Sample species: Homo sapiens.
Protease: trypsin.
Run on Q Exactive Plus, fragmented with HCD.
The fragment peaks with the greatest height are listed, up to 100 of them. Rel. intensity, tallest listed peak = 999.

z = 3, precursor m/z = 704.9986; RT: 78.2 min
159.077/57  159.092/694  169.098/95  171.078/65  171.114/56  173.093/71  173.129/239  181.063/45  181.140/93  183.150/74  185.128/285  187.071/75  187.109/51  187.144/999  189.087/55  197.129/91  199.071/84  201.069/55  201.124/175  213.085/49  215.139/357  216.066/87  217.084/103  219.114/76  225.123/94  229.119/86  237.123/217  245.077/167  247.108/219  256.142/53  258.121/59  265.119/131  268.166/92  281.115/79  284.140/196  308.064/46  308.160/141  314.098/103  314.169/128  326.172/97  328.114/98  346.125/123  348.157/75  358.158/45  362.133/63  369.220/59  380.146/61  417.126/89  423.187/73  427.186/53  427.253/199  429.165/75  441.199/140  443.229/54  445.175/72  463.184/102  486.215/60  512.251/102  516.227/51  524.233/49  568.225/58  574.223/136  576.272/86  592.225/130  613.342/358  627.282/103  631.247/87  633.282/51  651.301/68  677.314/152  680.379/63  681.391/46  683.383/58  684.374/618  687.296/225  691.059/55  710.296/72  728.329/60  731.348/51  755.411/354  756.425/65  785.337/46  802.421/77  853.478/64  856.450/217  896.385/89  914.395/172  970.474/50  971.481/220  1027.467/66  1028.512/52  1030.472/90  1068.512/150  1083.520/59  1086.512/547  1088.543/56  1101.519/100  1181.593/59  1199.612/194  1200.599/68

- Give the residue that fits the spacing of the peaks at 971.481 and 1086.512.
  For a gap of 115.031, the match is aspartate (D), with residue mass 115.027.

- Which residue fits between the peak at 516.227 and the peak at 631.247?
  Observed 115.020, residue mass 115.027, matched to aspartate (D).

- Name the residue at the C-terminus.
  Arginine, i.e. R.

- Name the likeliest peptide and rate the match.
  TLGEDDPWLDDTAAWIER(+10)
Confidence: 99%

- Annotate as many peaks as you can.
  159.077 [internal GE-CO] | 159.092 [imm. W] | 171.114 [internal LG] | 173.093 [internal TA] | 185.128 [y1] | 187.071 [internal GE] | 187.144 [a2] | 189.087 [internal DT-CO] | 197.129 [b2-H2O] | 199.071 [internal DT-H2O] | 201.124 [internal LD-CO] | 213.085 [internal DP] | 215.139 [b2] | 217.084 [internal DT] | 229.119 [internal LD] | 245.077 [internal ED] | 256.142 [internal PW-CO] | 258.121 [internal AW] | 284.140 [internal PW] | 314.169 [y2] | 328.114 [internal DDP] | 417.126 [internal GEDD] | 427.253 [y3] | 512.251 [internal DPWL] | 516.227 [b5] | 613.342 [y4] | 631.247 [b6] | 684.374 [y5] | 710.296 [b7-H2O] | 728.329 [internal PWLDDT] | 755.411 [y6] | 856.450 [y7] | 896.385 [b8-H2O] | 914.395 [b8] | 971.481 [y8] | 1027.467 [b9] | 1068.512 [y9-H2O] | 1086.512 [y9] | 1181.593 [y10-H2O] | 1199.612 [y10]

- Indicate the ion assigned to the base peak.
  It is a2 at m/z 187.144: the first 2 residues (TL), charge 1+, minus CO.

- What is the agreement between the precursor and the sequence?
  Since the calculated m/z is 704.9965, the error works out to +3.0 ppm.